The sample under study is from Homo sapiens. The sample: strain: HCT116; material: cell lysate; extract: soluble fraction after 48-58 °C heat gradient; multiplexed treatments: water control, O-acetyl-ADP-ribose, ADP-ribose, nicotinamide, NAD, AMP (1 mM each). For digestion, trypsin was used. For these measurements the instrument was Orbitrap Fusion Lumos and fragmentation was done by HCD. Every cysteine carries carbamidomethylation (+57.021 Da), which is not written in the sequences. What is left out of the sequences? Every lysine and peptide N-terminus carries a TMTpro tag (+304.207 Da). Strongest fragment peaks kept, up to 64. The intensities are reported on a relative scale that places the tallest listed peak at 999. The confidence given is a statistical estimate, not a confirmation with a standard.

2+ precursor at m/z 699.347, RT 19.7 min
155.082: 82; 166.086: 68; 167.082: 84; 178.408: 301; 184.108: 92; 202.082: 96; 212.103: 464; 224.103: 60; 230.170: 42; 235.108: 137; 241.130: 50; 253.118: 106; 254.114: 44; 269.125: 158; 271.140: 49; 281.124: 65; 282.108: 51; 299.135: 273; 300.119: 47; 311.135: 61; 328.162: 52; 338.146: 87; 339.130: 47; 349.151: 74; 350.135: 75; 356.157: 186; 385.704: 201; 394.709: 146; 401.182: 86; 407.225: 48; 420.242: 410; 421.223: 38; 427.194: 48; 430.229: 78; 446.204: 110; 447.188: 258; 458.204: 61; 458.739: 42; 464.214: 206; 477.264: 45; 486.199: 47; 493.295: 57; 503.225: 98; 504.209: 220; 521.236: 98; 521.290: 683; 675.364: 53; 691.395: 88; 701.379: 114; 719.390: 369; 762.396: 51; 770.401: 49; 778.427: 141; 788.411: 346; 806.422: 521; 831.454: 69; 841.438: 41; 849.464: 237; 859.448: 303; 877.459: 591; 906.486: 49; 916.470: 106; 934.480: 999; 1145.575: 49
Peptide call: DTPTSAGPNSF (0.99)
Mods: only the fixed ones
Elemental formula: C54[13C]7H93N13[15N]2O22
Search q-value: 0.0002
From protein: PEST proteolytic signal-containing nuclear protein (PCNP, Q8WW12)
Protein positions: 138-148
Taxon: Homo sapiens
Cleavage: one end was not made by the enzyme
Order taken from the database: P3-T4, P8-N9
Labelled peaks: y1 at 166.086, y2 at 253.118, y4 at 464.214, y5 at 521.236, b1 at 420.242, b2 at 521.290, b4 at 719.390, b5 at 806.422, b6 at 877.459, b7 at 934.480, b9 at 1145.575, y2-18 at 235.108, y3-18 at 349.151, y3-17 at 350.135, y4-18 at 446.204, y4-17 at 447.188, y5-18 at 503.225, y5-17 at 504.209, b4-18 at 701.379, b5-18 at 788.411, b6-18 at 859.448, b7-18 at 916.470, a2 at 493.295, a4 at 691.395, a5 at 778.427, a6 at 849.464, a7 at 906.486, int GP at 155.082, int PN-28 at 184.108, int NS at 202.082, int PN at 212.103, int GPN at 269.125, int PNS-18 at 281.124, int PNS at 299.135, int GPNS at 356.157